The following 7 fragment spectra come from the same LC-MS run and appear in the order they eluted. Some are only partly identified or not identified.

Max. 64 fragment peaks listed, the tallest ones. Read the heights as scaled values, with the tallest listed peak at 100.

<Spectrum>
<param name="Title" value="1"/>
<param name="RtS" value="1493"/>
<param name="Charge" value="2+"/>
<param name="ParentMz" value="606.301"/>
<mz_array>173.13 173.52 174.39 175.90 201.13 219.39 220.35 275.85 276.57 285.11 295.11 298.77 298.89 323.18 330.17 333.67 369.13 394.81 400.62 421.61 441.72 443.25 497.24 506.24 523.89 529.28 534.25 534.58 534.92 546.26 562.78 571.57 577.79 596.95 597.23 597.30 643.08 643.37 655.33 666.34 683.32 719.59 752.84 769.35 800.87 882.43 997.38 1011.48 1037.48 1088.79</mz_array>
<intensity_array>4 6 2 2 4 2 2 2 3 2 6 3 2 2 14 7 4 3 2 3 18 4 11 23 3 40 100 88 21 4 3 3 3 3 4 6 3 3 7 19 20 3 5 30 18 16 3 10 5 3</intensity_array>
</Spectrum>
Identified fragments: 173.13 -> a2, 201.13 -> b2, 330.17 -> b3, 333.67 -> y5++, 441.72 -> y7++, 443.25 -> b4, 497.24 -> y8-H2O++, 506.24 -> y8++, 529.28 -> y4, 546.26 -> b5, 562.78 -> y9++, 597.30 -> precursor-H2O++, 655.33 -> a6, 666.34 -> y5, 683.32 -> b6, 769.35 -> y6, 882.43 -> y7, 1011.48 -> y8, 1037.48 -> b9
Interpretation: SLEICHPQER (99%)

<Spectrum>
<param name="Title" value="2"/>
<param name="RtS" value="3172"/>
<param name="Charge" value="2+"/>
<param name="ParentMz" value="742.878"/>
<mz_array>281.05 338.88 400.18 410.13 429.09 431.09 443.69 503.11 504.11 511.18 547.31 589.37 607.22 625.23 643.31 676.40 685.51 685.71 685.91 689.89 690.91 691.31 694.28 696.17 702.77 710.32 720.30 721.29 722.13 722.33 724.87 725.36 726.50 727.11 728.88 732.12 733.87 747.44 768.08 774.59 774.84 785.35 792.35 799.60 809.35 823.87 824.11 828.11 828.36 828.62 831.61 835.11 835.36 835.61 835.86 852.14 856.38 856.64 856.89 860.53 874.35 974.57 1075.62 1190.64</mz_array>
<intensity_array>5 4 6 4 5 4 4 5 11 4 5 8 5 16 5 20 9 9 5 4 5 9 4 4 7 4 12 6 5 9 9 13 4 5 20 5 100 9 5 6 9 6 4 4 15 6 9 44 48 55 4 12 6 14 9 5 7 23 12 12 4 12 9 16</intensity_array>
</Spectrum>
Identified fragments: 410.13 -> b3, 511.18 -> b4, 589.37 -> y5, 607.22 -> b5-H2O, 625.23 -> b5, 676.40 -> y6, 720.30 -> b6-H2O, 733.87 -> precursor-H2O++, 747.44 -> y7, 809.35 -> b7, 860.53 -> y8, 974.57 -> y9, 1075.62 -> y10, 1190.64 -> y11
Interpretation: (fo)-HEDTNLASSTLLR (85%)

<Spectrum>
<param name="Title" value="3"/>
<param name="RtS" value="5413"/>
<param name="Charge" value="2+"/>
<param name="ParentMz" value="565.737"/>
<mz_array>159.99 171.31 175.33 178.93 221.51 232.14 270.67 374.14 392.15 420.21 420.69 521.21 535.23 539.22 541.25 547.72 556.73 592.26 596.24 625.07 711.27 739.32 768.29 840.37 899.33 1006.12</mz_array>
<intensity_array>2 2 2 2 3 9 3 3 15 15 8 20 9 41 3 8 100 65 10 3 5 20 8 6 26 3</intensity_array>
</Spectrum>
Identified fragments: 232.14 -> y2, 374.14 -> b3-H2O, 392.15 -> b3, 420.21 -> y4, 420.69 -> y8++, 521.21 -> b4-H2O, 535.23 -> y5, 539.22 -> b4, 556.73 -> precursor-H2O++, 592.26 -> y6, 596.24 -> b5, 711.27 -> b6, 739.32 -> y7, 768.29 -> b7, 840.37 -> y8, 899.33 -> b8
Interpretation: (fo)-FDTFGDGMGR (90%)

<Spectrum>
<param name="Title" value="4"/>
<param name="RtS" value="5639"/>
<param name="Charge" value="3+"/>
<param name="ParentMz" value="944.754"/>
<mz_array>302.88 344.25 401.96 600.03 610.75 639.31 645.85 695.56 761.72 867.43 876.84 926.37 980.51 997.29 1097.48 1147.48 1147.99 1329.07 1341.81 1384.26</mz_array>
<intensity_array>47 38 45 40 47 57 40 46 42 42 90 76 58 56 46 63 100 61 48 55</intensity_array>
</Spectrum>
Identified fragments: 639.31 -> y5, 867.43 -> y7, 980.51 -> y8
Interpretation: NPPPQDYESDDDSYEVLDLTEYAR at M+1 (60%)

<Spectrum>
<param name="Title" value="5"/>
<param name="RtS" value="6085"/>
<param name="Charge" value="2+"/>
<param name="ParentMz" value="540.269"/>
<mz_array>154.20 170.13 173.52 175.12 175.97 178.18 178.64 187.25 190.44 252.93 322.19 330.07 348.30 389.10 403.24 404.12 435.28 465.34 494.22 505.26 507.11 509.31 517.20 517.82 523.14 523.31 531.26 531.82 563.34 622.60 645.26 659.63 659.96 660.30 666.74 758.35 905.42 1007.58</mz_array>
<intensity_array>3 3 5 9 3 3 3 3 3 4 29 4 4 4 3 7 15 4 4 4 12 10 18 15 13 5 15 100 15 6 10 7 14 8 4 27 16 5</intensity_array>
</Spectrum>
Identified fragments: 175.12 -> y1, 322.19 -> y2, 403.24 -> y6++, 404.12 -> b3, 435.28 -> y3, 517.20 -> b4, 531.26 -> precursor-H2O++, 563.34 -> y4, 645.26 -> b5, 758.35 -> b6, 905.42 -> b7
Interpretation: (fo)-MDELQLFR (90%)

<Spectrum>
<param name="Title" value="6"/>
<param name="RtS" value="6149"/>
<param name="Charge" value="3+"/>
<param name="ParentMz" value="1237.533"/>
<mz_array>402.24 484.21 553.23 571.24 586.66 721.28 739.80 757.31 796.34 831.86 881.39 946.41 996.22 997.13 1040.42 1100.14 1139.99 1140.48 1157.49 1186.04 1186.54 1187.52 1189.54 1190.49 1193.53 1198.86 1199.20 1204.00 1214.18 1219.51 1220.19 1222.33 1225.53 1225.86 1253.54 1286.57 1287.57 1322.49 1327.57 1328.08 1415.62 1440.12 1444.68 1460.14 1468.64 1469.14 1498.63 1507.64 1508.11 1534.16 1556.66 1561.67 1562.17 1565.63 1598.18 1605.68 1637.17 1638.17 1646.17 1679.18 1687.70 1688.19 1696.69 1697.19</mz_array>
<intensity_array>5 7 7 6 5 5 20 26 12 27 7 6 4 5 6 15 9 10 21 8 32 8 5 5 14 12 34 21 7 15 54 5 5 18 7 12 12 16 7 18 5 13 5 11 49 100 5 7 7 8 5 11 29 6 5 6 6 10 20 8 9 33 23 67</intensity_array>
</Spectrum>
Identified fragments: 402.24 -> y4, 484.21 -> b5-NH3, 571.24 -> b6-NH3, 739.80 -> y13++, 757.31 -> b8-NH3, 796.34 -> y14++, 831.86 -> y15++, 881.39 -> y16++, 1040.42 -> b11-NH3, 1186.04 -> b22-NH3++, 1186.54 -> b22-NH3++ 13C, 1204.00 -> y21++, 1253.54 -> y22++, 1286.57 -> b13-NH3, 1287.57 -> b13-NH3 13C, 1322.49 -> y12, 1415.62 -> b14-NH3, 1440.12 -> y25++, 1460.14 -> y26-NH3++, 1468.64 -> y26++, 1469.14 -> y26++ 13C, 1561.67 -> b15, 1646.17 -> b30-NH3++, 1696.69 -> b31-NH3++, 1697.19 -> y31-H2O++
Interpretation: QLGDSSGEGPEFVEEEEEVALRSDSEGSDY(ph)TPGK at M+1 (85%)

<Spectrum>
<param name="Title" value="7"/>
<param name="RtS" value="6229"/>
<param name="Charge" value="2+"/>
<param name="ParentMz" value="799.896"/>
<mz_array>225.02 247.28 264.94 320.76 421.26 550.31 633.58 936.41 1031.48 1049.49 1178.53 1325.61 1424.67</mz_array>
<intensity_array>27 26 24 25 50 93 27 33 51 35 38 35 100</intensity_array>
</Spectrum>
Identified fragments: none made
Interpretation: not identified

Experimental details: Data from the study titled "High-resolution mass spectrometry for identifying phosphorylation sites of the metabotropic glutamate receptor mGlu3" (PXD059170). The sample derives from Homo sapiens. Conditions of this sample: strain: HEK293F; material: purified mGlu3-beta-arrestin1-scFv30 protein complex; genotype: co-expression of FLAG-mGlu3, beta-arrestin1-scFv30 and GRK2; medium: SMM293-TII expression medium; time: 48 h post-transfection; extract: Fe-NTA phosphopeptide enrichment of tryptic digest. Digest: trypsin. Acquisition details: instrument Orbitrap Fusion, fragmentation CID.